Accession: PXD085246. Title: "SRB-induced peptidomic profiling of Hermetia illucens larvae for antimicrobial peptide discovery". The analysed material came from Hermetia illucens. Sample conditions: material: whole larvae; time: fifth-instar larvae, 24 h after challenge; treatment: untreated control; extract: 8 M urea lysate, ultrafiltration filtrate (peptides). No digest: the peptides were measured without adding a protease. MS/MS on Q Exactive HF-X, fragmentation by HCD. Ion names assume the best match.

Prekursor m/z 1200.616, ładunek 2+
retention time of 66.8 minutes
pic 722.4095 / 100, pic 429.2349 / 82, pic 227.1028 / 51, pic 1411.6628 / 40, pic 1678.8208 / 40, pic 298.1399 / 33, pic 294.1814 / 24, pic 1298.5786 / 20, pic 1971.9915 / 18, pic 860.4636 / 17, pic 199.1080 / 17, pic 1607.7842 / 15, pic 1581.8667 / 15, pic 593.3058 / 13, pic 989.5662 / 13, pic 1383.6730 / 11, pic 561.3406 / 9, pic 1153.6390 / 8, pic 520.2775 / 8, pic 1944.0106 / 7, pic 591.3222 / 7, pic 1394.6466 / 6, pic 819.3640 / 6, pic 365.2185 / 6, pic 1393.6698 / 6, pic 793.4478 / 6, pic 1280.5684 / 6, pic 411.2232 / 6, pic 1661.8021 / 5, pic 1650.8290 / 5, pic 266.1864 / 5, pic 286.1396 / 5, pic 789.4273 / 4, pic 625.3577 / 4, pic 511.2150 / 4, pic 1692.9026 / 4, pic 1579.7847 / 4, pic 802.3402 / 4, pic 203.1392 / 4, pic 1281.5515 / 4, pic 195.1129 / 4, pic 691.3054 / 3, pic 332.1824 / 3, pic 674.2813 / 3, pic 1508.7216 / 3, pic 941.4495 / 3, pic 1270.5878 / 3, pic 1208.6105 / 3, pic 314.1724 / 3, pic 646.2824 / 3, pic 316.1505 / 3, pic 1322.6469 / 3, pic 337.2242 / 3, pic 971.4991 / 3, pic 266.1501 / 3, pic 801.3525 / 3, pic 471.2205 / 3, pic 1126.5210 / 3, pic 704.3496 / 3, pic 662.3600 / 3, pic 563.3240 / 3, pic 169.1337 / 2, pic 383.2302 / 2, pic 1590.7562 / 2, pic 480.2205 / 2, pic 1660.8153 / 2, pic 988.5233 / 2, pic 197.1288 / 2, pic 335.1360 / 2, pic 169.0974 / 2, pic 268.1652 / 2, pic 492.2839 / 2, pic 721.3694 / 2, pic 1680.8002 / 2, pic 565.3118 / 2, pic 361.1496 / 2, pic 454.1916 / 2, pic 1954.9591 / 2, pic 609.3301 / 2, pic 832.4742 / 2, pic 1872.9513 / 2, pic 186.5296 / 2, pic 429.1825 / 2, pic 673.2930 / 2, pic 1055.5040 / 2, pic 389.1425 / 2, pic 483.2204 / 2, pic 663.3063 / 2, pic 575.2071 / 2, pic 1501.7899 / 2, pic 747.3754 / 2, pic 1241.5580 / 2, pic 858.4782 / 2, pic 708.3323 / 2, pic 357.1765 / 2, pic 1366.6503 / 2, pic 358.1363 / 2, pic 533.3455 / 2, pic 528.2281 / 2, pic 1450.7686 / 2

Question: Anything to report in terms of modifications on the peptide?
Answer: Negative.

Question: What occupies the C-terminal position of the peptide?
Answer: It is leucine or isoleucine (L/I).

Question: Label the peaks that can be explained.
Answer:
722.4095  y7
429.2349  y4
227.1028  internal PE
1411.6628  b14
1678.8208  b17
298.1399  internal PEA
294.1814  internal PPV
1298.5786  b13
1971.9915  b20
199.1080  internal PT
1607.7842  b16
1581.8667  y16
593.3058  internal PTGSHI
989.5662  y10
1383.6730  a14
561.3406  internal PVAPPV
520.2775  internal PPVPE
1944.0106  a20
1394.6466  b14-17
819.3640  b8
365.2185  internal PVAP
793.4478  y8
1280.5684  b13-18
411.2232  y4-18
1661.8021  b17-17
1650.8290  a17
286.1396  b3
625.3577  y6
511.2150  b6-17
1692.9026  y17-17
1579.7847  a16
802.3402  b8-17
203.1392  y2
1281.5515  b13-17
195.1129  internal PP
691.3054  b7
332.1824  y3
674.2813  b7-17
1508.7216  b15
1270.5878  a13
314.1724  y3-18
266.1501  internal APP
801.3525  b8-18
471.2205  b5
169.1337  internal PV-28
1590.7562  b16-17
480.2205  internal PTGSH
1660.8153  b17-18
197.1288  internal PV
335.1360  internal NGY
169.0974  internal AP
268.1652  internal PVA
454.1916  b5-17
1954.9591  b20-17
673.2930  b7-18
663.3063  a7
357.1765  b4
358.1363  internal DANG

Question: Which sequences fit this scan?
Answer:
1. VADANGYQPTGSHIPVAPPVPEAI - 99%

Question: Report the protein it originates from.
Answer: Uncharacterized protein (HERILL_LOCUS5470, A0A7R8UKM0), residues 78 to 101.

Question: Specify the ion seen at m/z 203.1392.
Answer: m/z 203.1392 is due to y2, that is, the last 2 residues (AI), charge 1+.

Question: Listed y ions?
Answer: y2, y3, y4, y6, y7, y8, y10 and y16.